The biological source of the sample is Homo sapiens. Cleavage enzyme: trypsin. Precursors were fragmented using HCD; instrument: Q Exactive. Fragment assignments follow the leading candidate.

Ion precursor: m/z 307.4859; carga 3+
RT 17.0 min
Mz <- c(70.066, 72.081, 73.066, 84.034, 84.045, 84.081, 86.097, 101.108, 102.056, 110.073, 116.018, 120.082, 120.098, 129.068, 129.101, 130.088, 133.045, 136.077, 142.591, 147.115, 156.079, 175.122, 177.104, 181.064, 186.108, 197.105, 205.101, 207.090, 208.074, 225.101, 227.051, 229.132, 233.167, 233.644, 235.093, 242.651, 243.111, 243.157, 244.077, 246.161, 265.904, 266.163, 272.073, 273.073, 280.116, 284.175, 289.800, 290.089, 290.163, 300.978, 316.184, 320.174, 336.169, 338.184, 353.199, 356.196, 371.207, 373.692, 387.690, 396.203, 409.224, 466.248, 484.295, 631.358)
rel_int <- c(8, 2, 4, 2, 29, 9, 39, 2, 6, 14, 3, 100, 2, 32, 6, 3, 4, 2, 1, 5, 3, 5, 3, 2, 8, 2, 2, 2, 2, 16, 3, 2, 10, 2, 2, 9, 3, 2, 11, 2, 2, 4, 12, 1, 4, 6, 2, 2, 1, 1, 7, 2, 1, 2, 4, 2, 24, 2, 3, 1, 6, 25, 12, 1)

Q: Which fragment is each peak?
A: {"147.12": "y1 +K", "284.18": "y2 +H", "142.59": "y2^2", "371.21": "y3 +S", "186.11": "y3^2", "484.30": "y4 +L", "242.65": "y4^2", "631.36": "y5 +F", "316.18": "y5^2", "396.20": "y6^2 +C[+57.0215]", "290.09": "b2 +EC[+57.0215]", "130.09": "y1-NH3", "266.16": "y2-H2O", "353.20": "y3-H2O", "177.10": "y3-H2O^2", "233.64": "y4-H2O^2", "387.69": "y6-NH3^2", "272.07": "b2-H2O", "102.06": "a1", "197.11": "int. SH-CO", "207.09": "int. SH-H2O", "225.10": "int. SH", "320.17": "int. LSH-H2O", "338.18": "int. LSH", "84.05": "E-H2O immonium", "84.08": "K-NH3 immonium", "86.10": "L/I immonium", "101.11": "K immonium", "110.07": "H immonium", "120.08": "F immonium", "133.05": "C(cam) immonium"}

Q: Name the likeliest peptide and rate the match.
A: EC[+57.0215]FLSHK (0.99)

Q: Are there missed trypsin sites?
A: Zero missed sites.